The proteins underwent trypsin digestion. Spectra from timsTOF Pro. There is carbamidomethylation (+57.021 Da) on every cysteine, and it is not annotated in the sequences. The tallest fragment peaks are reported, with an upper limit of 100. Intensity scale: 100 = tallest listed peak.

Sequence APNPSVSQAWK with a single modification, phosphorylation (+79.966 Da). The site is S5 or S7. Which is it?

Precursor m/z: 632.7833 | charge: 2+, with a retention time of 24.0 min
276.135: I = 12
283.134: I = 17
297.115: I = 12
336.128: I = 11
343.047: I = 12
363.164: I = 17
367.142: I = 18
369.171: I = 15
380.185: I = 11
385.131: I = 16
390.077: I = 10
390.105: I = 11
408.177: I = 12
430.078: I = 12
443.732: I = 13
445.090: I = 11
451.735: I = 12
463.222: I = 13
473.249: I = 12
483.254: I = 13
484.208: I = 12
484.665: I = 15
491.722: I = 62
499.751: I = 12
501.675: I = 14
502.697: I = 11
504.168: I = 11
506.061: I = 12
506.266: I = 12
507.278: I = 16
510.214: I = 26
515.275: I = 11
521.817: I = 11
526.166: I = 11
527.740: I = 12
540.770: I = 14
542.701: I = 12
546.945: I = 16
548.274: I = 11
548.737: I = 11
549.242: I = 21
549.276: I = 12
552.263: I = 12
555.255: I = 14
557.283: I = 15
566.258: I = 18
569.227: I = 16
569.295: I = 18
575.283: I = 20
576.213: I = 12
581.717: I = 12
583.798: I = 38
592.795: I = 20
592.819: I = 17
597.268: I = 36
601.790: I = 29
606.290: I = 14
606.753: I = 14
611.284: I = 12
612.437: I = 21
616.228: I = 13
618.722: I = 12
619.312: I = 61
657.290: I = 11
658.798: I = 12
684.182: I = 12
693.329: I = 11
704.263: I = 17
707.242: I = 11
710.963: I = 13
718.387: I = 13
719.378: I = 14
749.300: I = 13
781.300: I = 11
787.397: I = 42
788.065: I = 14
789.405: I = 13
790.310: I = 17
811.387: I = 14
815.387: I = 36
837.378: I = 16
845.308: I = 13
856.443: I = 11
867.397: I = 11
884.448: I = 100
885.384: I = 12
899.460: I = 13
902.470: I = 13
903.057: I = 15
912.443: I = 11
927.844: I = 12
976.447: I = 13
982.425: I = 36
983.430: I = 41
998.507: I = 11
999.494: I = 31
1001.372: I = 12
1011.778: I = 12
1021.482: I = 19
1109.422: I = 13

Modification at S5 explains y5+ at 619.312 and y6+ at 718.387; modification at S7 does not. The site is S5, and the peptide is written APNPS[+79.9663]VSQAWK.

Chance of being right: 0.98
Annotated peaks:
619.312: y5+
718.387: y6+
885.384: y7+
982.425: y8+
491.722: y8++
548.737: y9++
597.268: y10++
283.134: b3+
380.185: b4+
787.397: y7-H3PO4+
884.448: y8-H3PO4+
998.507: y9-H3PO4+
499.751: y9-H3PO4++
363.164: b4-NH3+
548.274: b6-H3PO4+
583.798: p-H3PO4++
983.430: y8+ M+1